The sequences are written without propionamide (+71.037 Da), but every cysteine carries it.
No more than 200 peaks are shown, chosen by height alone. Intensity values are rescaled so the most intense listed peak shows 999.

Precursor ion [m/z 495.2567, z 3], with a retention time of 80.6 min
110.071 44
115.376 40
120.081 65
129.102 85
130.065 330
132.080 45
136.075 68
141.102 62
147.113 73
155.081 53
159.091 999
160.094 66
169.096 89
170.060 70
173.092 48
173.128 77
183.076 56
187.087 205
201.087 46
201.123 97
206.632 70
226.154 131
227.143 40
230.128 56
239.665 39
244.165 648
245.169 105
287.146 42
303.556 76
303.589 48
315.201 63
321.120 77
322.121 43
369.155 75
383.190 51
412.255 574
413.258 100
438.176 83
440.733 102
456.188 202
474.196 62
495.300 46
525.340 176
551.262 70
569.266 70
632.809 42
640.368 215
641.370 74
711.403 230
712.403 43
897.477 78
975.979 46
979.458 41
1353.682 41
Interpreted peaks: y1 +K 147.113; y2 +P 244.165; y3 +A 315.201; y4 +P 412.255; y4^2 206.632; y5 +I 525.340; y6 +D 640.368; y7 +A 711.403; y8 +W 897.477; b2 +EA 201.087; b4 +WS 474.196; y1-H2O 129.102; y2-H2O 226.154; y2-NH3 227.143; y8-NH3^2 440.733; b2-H2O 183.076; b3-H2O 369.155; b4-H2O 456.188; b5-H2O 569.266; a2 173.092; PA-CO internal 141.102; PA internal 169.096; SI-CO internal 173.128; SI internal 201.123; imm(W) 159.091; imm(W) isotope 160.094; y2 isotope 245.169; y4 isotope 413.258; y6 isotope 641.370; y7 isotope 712.403
First choice: EAWSIWADIPAPK 99%
Mods: none
Theoretical neutral mass: 1482.7507 Da
Precursor mass error: -1.6 ppm
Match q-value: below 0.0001
Source protein: Alpha-aminoadipic semialdehyde dehydrogenase (ALDH7A1, A0A3S5ZP98)
Residues: 97-109
Organism: Bos taurus
Neutral mass: 1482.748 Da
Residues the ladder does not order: E1-A2, W3-S4

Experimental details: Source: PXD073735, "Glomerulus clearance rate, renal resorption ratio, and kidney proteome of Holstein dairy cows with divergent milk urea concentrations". Origin (species): Bos taurus. The digestion used trypsin. For these measurements the instrument was Q Exactive HF.